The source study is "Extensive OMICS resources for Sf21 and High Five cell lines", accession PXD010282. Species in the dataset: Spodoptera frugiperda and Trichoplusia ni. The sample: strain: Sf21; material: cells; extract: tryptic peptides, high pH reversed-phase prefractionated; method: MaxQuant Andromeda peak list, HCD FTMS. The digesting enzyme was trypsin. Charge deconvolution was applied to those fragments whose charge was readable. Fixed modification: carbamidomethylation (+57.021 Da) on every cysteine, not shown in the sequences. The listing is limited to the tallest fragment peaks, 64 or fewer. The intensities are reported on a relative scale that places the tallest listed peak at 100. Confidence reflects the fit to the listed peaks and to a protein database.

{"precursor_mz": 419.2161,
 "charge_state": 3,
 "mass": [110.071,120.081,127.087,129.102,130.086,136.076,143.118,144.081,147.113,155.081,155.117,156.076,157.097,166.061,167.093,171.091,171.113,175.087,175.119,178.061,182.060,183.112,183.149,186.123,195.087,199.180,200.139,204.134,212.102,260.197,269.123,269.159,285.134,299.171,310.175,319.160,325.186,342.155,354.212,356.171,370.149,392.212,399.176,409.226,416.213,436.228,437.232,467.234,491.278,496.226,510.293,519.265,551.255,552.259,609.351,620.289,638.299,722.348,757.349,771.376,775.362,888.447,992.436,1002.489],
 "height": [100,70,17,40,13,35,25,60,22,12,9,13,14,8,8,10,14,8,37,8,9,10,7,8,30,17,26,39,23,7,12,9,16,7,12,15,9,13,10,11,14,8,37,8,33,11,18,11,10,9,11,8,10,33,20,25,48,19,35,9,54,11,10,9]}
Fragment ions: {"y1 +R": 175.119, "y5": 638.299, "y6 +H": 775.362, "y7 +L": 888.447, "y8 +N": 1002.489, "b2 +VG": 157.097, "a2": 129.102, "int. GPN": 269.123, "int. PNL": 325.186, "int. HGF": 342.155, "int. PNLHG": 519.265, "imm H": 110.071, "imm F": 120.081}
Peptide call: VGPNLHGFW(ox)GR
Assignment confidence: 70%
Other contenders: nothing close